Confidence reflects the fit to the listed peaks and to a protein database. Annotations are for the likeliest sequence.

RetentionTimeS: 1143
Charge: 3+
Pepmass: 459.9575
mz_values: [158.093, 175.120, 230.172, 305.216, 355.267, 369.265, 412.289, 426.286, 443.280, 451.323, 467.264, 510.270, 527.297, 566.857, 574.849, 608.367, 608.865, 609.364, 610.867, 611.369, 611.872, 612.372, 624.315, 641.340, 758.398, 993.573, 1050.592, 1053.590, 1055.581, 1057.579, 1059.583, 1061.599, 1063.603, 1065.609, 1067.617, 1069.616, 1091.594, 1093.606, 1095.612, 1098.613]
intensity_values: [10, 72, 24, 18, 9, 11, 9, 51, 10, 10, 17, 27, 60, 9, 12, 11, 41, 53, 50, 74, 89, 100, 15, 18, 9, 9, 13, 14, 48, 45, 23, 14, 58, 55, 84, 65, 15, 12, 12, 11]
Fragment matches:
175.120,y1 +R
527.297,y5
641.340,y6 +N
369.265,b1^2+ +[TMTpro]-K[TMTpro]
426.286,b2^2+ +N
566.857,b5^2+ +PPS
158.093,y1-NH3
510.270,y5-NH3
624.315,y6-NH3
305.216,whole tag
Match: [TMTpro]-K[TMTpro]NPPSAR (prob. 0.95)
Mods: a TMTpro tag on the N-terminus and a TMTpro tag on K1 | Chemical formula: C48[13C]14H106N14[15N]4O16 | Monoisotopic mass: 1376.8385 Da | Precursor mass error: +8.8 ppm | Explained intensity: 23% | Backbone bonds with an ion: 4 of 6 | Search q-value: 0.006 | Protein: Microtubule-associated protein RP/EB family member 3 (Mapre3, Q6PER3) | Measured neutral mass: 1376.851 Da | Order not fixed by the main ion series: P3-S5

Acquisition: This one is from Mus musculus. The study examines how protein solubility changes in the mouse hippocampus during aging, profiling soluble and insoluble protein fractions. Samples from different ages and fractions were labelled with 18-plex TMT, pooled, and fractionated by basic pH reverse phase chromatography, so each run holds all conditions. Experimental condition: run type: fraction series; material: hippocampus; fraction: 6. The protease used was trypsin. Note that the data were acquired on Orbitrap Exploris 480 with HCD fragmentation.